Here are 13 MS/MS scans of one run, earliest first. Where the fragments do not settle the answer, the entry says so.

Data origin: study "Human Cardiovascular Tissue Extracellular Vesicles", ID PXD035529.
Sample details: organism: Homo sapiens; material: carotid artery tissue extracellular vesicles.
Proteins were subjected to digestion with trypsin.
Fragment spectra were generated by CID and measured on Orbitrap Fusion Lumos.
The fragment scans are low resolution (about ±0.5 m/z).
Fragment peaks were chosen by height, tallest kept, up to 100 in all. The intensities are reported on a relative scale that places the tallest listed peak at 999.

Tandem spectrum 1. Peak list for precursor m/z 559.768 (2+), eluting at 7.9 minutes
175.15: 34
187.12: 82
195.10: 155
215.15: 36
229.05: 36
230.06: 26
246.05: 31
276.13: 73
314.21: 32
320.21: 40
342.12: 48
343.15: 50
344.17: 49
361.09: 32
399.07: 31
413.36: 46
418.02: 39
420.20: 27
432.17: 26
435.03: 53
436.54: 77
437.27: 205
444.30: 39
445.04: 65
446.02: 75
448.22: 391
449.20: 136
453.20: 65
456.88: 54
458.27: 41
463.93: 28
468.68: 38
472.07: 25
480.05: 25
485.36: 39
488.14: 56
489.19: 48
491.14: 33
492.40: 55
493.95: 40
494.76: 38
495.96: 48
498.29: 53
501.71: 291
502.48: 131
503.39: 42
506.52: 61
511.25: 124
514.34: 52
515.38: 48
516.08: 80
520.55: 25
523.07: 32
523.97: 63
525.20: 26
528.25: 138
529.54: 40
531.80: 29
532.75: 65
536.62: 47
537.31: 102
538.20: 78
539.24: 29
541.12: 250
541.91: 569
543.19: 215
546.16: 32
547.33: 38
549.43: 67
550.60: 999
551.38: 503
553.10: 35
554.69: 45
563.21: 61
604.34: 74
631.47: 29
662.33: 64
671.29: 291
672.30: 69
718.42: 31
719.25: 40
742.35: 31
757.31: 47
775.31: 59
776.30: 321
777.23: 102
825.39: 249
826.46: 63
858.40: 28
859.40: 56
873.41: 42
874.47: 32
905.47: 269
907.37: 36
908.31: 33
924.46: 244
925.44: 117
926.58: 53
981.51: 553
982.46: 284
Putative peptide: HGVM[Dioxidation]VDATTR, 0.90
Backbone bonds with an ion: 8 of 9
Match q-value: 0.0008
Peak identities:
550.60 → precursor-H2O(2+)
981.51 → y9
448.22 → y4
671.29 → b6
982.46 → y9 M+1
825.39 → y7
924.46 → y8
195.10 → b2
528.25 → a5
449.20 → y4 M+1
925.44 → y8 M+1
672.30 → b6 M+1
662.33 → y6
826.46 → y7 M+1
563.21 → y5
175.15 → y1
742.35 → b7

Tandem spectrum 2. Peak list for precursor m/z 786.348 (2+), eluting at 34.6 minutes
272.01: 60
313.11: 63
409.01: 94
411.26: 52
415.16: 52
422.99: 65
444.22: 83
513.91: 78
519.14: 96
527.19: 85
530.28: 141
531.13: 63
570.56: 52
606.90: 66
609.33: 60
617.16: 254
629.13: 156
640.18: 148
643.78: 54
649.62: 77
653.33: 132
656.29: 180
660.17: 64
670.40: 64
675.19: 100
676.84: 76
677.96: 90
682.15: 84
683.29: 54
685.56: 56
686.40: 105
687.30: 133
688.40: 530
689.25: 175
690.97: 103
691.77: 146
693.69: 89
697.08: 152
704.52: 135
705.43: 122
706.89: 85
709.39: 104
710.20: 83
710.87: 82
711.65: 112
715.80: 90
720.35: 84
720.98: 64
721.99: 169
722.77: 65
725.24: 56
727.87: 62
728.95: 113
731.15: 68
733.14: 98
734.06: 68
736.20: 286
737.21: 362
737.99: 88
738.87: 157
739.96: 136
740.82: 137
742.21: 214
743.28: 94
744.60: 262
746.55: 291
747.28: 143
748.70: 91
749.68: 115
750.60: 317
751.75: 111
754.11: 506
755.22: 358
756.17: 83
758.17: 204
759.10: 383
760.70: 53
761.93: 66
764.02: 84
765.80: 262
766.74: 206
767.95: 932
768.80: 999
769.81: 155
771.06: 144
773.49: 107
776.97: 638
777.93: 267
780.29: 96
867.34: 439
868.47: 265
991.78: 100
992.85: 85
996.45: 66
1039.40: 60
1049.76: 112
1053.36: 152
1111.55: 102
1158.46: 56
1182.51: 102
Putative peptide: FLEESVSM[Dioxidation]SPEER, 0.40
Peak identities:
776.97 → precursor-H2O(2+)
867.34 → y7
868.47 → y7 M+1
617.16 → y5
656.29 → y11(2+)
1053.36 → y9
530.28 → y4
687.30 → b6-H2O
1182.51 → y10
519.14 → b4
780.29 → y6
527.19 → y9(2+)
531.13 → y4 M+1
415.16 → y3-H2O

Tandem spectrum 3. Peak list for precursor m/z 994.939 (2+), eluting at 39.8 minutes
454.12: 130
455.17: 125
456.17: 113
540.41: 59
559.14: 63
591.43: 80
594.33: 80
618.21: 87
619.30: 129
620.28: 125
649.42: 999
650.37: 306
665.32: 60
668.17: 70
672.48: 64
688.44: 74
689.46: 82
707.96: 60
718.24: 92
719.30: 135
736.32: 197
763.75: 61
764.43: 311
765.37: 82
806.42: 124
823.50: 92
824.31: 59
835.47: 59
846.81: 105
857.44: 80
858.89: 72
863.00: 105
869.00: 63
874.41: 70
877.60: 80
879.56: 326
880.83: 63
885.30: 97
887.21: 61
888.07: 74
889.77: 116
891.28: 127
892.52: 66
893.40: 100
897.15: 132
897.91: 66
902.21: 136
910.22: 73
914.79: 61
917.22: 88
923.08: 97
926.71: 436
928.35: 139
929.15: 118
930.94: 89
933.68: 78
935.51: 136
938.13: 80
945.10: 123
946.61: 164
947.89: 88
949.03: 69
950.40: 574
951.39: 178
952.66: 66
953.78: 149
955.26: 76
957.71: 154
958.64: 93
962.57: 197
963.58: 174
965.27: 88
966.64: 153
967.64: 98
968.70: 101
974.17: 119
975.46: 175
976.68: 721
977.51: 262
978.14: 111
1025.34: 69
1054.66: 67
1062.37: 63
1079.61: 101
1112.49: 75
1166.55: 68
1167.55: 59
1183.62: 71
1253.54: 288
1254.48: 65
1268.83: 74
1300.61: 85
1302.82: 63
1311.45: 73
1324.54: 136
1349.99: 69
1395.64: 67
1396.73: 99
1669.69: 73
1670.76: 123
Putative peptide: GGSYTQAASSDSAQGSDVSLT, 0.90
Backbone bonds with an ion: 10 of 20
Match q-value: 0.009
Peak identities:
1253.54 → y13
736.32 → b8
1324.54 → y14
719.30 → b8-NH3
806.42 → y8 or b9-NH3
1079.61 → y11
893.40 → b10-NH3
718.24 → b8-H2O
823.50 → b9
877.60 → y9
594.33 → b6
1112.49 → b12
910.22 → b10
1669.69 → b18
1311.45 → b14
1183.62 → b13
1025.34 → b11
1395.64 → y15
1254.48 → y13 M+1
1062.37 → y11-NH3
665.32 → b7
824.31 → b9 M+1

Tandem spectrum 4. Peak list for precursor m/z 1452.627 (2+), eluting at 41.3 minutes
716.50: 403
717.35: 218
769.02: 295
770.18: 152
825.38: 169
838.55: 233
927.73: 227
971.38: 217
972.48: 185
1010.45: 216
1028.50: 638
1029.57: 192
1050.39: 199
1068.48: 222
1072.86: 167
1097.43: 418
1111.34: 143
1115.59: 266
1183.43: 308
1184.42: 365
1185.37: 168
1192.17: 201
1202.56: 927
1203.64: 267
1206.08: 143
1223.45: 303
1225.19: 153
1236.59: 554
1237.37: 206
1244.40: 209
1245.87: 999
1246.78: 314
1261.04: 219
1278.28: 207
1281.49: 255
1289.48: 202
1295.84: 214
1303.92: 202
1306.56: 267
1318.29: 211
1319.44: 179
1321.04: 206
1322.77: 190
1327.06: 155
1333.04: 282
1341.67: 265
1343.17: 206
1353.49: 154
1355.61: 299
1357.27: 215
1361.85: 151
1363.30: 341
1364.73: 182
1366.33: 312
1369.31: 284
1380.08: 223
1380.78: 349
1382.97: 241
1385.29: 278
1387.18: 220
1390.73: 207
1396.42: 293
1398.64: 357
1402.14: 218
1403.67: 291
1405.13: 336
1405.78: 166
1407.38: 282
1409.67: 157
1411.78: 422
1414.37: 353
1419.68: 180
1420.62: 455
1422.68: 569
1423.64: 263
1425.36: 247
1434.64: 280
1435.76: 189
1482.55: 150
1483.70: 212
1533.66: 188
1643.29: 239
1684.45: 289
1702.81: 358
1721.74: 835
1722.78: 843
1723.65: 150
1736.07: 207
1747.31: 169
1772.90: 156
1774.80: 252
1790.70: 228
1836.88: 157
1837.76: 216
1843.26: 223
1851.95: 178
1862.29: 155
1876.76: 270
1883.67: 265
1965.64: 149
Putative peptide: LGEDPYYTEN[Deamidated]GGGQGYSSGPGTSPEAQGK, 0.85
Backbone bonds with an ion: 8 of 28
Peak identities:
1245.87 → y25(2+)
1202.56 → y13
1722.78 → y19 M+1
1721.74 → y19
1028.50 → y11
1422.68 → y15
716.50 → y7
1702.81 → b16
1183.43 → b10
1223.45 → b11-NH3
1876.76 → b18
1203.64 → y13 M+1
1115.59 → y12 or y23(2+)
1423.64 → y15 M+1
1068.48 → b9
717.35 → y7 M+1
971.38 → y10
1010.45 → y11-H2O
1837.76 → y20 M+1
1050.39 → b9-H2O
1029.57 → y11 M+1
1533.66 → y16-NH3
1836.88 → y20
1482.55 → b14

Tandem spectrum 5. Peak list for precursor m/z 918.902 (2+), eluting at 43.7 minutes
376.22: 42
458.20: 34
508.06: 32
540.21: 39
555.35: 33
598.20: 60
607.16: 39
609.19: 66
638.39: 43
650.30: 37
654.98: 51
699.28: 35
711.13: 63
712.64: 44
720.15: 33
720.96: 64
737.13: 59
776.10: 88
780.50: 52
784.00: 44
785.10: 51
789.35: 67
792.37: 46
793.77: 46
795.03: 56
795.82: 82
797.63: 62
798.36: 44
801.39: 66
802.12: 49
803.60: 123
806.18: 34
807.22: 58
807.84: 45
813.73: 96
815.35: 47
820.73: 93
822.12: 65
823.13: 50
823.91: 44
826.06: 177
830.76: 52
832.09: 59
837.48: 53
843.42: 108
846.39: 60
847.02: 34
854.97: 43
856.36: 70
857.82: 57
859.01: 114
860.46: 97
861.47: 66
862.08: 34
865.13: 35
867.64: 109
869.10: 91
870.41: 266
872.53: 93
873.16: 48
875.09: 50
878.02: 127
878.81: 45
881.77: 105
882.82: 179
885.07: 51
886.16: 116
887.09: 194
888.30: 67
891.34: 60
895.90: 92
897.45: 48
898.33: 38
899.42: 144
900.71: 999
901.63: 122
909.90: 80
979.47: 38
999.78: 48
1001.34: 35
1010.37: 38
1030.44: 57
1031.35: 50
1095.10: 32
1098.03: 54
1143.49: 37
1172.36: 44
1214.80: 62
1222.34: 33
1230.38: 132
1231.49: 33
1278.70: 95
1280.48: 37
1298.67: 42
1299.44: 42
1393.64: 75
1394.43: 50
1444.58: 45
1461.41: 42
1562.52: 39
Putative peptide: GEADAM[Dioxidation]SLDGGYVYTAGK, 0.40
Peak identities:
826.06 → y16(2+)
1230.38 → y12
909.90 → precursor-H2O(2+)
1393.64 → y13
789.35 → b8-H2O
801.39 → y7
807.22 → b8
1030.44 → y10
897.45 → y9-H2O
638.39 → y6
376.22 → y4
1298.67 → b13
607.16 → b6
979.47 → b10
1143.49 → y11
1280.48 → b13-H2O
1231.49 → y12 M+1

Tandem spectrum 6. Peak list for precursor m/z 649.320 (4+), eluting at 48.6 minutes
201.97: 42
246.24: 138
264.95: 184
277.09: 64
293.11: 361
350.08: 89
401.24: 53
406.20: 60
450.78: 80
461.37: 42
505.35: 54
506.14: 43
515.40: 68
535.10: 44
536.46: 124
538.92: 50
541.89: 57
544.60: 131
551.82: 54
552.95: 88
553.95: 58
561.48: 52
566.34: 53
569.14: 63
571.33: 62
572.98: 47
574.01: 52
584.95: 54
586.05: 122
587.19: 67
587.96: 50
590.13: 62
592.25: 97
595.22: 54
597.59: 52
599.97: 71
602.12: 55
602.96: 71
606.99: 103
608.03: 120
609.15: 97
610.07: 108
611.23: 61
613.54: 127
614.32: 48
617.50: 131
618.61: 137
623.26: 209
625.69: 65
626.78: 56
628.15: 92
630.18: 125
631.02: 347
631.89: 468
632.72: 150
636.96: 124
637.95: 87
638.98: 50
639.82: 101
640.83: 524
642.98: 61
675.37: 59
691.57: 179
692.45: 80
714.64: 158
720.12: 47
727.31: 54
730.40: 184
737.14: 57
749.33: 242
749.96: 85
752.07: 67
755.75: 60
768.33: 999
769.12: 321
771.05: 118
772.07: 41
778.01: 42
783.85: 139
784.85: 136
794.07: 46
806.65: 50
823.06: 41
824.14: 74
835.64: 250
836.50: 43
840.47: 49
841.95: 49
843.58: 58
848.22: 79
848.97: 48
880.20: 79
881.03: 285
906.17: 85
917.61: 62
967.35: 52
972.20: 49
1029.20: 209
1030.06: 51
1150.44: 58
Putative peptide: M[Dioxidation]EGGGAEVHAQLPSLEGDLRGPDVK, 0.80
Peak identities:
768.33 → y23(3+)
293.11 → b2
749.33 → y22(3+)
730.40 → y21(3+)
783.85 → b23(3+)
246.24 → y2
606.99 → b12(2+)
350.08 → b3
906.17 → b18(2+)
515.40 → y5
535.10 → b6

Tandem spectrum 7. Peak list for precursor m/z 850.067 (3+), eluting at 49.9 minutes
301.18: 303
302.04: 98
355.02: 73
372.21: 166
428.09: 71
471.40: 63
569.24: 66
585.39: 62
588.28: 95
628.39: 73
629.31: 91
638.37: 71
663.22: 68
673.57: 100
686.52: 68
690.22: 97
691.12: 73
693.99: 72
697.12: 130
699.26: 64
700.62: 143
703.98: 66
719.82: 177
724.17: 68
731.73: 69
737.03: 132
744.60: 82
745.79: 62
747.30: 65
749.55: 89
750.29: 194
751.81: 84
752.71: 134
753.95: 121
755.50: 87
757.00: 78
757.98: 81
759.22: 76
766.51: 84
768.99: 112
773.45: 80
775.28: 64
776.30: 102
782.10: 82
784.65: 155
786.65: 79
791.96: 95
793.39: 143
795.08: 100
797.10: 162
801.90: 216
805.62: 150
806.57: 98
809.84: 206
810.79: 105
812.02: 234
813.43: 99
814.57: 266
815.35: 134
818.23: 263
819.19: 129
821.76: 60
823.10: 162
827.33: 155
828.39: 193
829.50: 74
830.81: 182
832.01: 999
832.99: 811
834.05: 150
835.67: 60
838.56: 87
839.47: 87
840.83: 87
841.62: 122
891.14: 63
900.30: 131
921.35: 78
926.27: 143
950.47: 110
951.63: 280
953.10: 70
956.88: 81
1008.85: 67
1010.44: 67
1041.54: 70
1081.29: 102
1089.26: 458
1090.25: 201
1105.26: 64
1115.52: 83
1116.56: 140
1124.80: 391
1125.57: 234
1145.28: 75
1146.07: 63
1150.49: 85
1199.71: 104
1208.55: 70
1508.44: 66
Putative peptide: EEM[Dioxidation]SQLTGQNSGDVNVEINVAPGK, 0.80
Peak identities:
1089.26 → b20(2+)
1124.80 → b21(2+)
301.18 → y3
812.02 → b15(2+) or y16-H2O(2+)
750.29 → b6
372.21 → y4
827.33 → y8
1150.49 → b10
1115.52 → b21-H2O(2+)
757.00 → y15(2+)
471.40 → y5
585.39 → y6

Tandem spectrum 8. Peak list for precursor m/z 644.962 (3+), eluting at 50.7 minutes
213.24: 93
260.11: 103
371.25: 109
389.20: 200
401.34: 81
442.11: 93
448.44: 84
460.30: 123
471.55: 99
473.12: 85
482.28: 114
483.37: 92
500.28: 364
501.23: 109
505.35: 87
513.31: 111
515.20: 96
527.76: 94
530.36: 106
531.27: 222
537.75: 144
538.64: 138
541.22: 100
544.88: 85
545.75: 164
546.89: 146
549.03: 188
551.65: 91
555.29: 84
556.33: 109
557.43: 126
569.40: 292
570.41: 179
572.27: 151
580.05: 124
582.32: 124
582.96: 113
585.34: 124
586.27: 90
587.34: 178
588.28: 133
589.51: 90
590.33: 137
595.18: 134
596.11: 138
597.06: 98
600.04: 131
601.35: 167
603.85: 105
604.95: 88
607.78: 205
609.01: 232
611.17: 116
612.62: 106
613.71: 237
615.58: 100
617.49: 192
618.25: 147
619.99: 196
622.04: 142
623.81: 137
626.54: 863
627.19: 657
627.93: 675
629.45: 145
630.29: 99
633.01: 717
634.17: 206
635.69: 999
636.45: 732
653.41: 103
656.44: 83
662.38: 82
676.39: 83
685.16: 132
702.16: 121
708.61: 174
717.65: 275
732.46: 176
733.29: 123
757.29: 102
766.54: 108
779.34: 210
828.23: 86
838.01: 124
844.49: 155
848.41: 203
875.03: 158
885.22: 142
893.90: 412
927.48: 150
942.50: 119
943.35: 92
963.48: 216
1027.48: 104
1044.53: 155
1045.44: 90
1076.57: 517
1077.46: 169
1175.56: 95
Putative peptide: NATNVEQSFM[Dioxidation]TM[Oxidation]AAEIK, 0.40
Peak identities:
627.93 → b11(2+)
893.90 → b16(2+)
500.28 → b5
531.27 → y5
779.34 → y7
389.20 → y3
844.49 → b8
460.30 → y4
942.50 → y8
501.23 → b5 M+1
260.11 → y2
757.29 → b7

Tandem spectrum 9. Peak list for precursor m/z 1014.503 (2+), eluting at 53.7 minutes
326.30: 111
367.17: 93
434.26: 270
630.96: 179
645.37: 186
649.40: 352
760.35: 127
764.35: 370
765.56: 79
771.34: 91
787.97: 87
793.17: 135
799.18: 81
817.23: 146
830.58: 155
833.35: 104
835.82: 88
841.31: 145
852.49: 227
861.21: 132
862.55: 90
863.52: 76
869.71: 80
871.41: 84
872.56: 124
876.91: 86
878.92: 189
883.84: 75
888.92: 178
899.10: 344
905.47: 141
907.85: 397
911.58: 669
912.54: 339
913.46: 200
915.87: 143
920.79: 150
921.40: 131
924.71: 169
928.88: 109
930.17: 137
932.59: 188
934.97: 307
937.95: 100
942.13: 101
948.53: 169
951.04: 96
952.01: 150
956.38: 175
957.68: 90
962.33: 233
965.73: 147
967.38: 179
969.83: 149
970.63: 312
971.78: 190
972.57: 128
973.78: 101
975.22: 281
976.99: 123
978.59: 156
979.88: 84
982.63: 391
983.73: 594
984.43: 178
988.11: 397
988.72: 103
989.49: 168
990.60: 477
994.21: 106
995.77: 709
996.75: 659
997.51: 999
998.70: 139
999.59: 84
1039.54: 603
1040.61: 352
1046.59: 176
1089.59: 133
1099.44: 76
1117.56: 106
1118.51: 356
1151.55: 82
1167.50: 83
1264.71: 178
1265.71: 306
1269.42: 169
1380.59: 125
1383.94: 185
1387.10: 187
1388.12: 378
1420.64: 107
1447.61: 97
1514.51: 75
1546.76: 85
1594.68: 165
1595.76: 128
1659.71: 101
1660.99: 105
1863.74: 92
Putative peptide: VAVVLM[Dioxidation]DTQGAFDSQSTVK, 0.90
Backbone bonds with an ion: 11 of 18
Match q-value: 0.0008
Peak identities:
911.58 → y8
1039.54 → y10
982.63 → y9
764.35 → y7
649.40 → y6
1040.61 → y10 M+1
912.54 → y8 M+1
434.26 → y4
645.37 → b6
1264.71 → b12
1046.59 → b10
989.49 → b9
1594.68 → b15
830.58 → y15(2+)
1089.59 → a11
1595.76 → b15 M+1
760.35 → b7
1117.56 → b11
1659.71 → y15
1546.76 → y14
1167.50 → y11
1099.44 → b11-H2O

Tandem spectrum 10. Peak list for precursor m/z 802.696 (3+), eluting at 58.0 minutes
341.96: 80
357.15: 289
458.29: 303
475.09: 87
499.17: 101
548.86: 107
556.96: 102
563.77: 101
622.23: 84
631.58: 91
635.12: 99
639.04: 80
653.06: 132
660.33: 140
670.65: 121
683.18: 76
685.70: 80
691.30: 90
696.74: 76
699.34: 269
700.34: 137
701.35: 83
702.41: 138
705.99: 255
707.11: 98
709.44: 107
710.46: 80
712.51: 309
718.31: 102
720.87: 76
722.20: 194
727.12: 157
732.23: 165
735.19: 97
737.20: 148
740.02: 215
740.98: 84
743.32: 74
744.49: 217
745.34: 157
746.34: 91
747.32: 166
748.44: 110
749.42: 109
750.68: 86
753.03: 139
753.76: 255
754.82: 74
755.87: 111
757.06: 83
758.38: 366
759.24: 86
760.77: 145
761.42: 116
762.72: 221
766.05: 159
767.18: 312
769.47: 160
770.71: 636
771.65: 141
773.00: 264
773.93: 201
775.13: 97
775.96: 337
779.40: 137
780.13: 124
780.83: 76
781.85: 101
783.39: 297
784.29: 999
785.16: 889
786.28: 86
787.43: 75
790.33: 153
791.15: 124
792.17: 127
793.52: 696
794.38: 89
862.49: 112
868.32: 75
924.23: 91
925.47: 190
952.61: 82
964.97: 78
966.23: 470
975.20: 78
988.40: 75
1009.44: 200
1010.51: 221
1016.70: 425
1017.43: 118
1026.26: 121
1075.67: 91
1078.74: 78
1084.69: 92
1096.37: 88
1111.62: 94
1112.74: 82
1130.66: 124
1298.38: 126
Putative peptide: M[Oxidation]QEAM[Dioxidation]TQEVSDVFSDTTTPIK, 0.85
Backbone bonds with an ion: 11 of 20
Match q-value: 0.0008
Peak identities:
966.23 → y17(2+)
1016.70 → b18-H2O(2+)
458.29 → y4
357.15 → y3
699.34 → b12(2+)
773.00 → b13(2+)
1009.44 → y9
722.20 → b6-H2O
660.33 → y6
1298.38 → b11
862.49 → y8
924.23 → b16(2+)
1096.37 → b9
639.04 → b5
975.20 → b17(2+)
868.32 → b7

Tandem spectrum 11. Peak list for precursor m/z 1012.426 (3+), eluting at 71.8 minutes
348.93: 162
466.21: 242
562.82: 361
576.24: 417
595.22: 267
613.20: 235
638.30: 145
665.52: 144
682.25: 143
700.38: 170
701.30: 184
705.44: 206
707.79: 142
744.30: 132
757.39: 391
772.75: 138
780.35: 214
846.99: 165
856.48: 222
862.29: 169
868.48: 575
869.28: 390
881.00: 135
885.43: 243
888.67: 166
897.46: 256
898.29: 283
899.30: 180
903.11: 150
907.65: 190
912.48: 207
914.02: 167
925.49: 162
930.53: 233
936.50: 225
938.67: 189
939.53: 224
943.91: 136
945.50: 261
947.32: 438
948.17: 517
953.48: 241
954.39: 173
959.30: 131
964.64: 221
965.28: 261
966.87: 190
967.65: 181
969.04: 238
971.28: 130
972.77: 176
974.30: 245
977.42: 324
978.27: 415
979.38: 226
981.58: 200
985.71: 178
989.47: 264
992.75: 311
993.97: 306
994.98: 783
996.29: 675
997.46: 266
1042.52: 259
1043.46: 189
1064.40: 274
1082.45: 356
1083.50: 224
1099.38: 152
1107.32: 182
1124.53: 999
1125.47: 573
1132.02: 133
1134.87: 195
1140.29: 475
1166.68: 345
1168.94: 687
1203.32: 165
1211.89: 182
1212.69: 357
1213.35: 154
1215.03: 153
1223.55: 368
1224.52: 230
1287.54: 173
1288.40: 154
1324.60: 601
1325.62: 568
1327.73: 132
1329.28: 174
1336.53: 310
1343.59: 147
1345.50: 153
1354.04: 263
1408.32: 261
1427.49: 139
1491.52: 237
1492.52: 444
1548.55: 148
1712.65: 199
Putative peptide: NSM[Dioxidation]TFSGPVEDM[Oxidation]FGYTVQQYENEEGK, 0.85
Backbone bonds with an ion: 17 of 25
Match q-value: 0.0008
Peak identities:
1124.53 → y9
1168.94 → y20(2+)
996.29 → y8
1324.60 → y11
868.48 → y7
1125.47 → y9 M+1
1325.62 → y11 M+1
1140.29 → y19(2+)
947.32 → b17-H2O(2+)
576.24 → y5
757.39 → b7
869.28 → y7 M+1
1223.55 → y10
562.82 → y9(2+)
1082.45 → b10
977.42 → y16(2+)
1336.53 → y23(2+)
1064.40 → b10-H2O
595.22 → b5-H2O
997.46 → y8 M+1
466.21 → b4
953.48 → b9
1491.52 → b13
613.20 → b5
1224.52 → y10 M+1
1083.50 → b10 M+1
856.48 → b15(2+)
705.44 → y6
1287.54 → b22(2+)
954.39 → b9 M+1
700.38 → b6
1548.55 → b14
682.25 → b6-H2O
744.30 → y12(2+)

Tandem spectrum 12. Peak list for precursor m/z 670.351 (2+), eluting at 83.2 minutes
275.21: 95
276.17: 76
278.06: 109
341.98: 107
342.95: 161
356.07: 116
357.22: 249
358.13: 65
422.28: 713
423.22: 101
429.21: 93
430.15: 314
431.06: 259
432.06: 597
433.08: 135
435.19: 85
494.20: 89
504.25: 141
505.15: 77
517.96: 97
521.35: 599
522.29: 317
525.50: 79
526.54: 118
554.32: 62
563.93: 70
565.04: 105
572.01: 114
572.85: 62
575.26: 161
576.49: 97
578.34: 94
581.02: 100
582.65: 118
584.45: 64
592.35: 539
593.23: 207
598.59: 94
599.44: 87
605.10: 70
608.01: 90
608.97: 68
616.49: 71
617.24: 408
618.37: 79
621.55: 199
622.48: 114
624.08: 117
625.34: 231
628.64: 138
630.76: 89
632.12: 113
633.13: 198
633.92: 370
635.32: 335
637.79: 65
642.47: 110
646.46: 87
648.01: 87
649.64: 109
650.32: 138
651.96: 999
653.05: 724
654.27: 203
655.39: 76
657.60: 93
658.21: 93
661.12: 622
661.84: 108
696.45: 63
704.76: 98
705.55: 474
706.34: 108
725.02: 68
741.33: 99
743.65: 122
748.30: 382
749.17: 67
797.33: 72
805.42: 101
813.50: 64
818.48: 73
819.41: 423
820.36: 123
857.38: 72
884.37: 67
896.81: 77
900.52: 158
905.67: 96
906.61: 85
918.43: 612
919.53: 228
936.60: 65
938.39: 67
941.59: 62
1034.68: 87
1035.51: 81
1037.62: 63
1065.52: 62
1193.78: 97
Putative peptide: LQDM[Dioxidation]LDGFIKK, 0.40
Peak identities:
661.12 → precursor-H2O(2+)
592.35 → y5
748.30 → b6
357.22 → b3
593.23 → y5 M+1
633.13 → b5
805.42 → b7
275.21 → y2
749.17 → b6 M+1
358.13 → b3 M+1
1065.52 → b9

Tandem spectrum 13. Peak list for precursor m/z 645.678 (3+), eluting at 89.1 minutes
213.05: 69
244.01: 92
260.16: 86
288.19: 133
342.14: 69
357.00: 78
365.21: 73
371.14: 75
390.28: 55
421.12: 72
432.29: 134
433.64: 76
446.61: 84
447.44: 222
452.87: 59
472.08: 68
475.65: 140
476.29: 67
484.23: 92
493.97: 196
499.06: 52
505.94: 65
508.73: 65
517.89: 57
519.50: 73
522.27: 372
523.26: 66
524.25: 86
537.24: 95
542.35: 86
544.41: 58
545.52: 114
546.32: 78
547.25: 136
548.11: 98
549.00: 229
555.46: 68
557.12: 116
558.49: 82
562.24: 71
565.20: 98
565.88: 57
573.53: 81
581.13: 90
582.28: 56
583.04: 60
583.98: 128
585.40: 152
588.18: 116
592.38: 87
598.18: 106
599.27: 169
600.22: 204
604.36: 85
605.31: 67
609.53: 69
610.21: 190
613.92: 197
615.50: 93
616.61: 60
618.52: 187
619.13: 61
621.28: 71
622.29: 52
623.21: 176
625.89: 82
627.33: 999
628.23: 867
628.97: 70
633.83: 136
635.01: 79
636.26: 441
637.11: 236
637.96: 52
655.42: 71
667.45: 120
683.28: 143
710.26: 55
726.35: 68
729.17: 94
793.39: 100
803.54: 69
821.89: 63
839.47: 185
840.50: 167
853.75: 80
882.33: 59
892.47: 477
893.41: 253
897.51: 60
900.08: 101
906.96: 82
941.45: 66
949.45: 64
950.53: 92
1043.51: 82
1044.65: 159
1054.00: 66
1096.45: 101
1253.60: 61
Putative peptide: TQLVNVAIFGPPWM[Oxidation]AFK, 0.20 or TQLVNVAIFGPPW[Oxidation]MAFK, 0.10 or TQLVNVAIFGP[Oxidation]PWMAFK, 0.05
Peak identities (first sequence):
627.33 → a6
892.47 → y7
522.27 → b10(2+)
893.41 → y7 M+1
549.00 → y9(2+)
493.97 → b9(2+)
839.47 → b8
475.65 → y8(2+)
1096.45 → y9
1043.51 → b10
853.75 → y15(2+)
365.21 → y3
655.42 → b6
213.05 → b2-NH3
726.35 → b7
949.45 → y8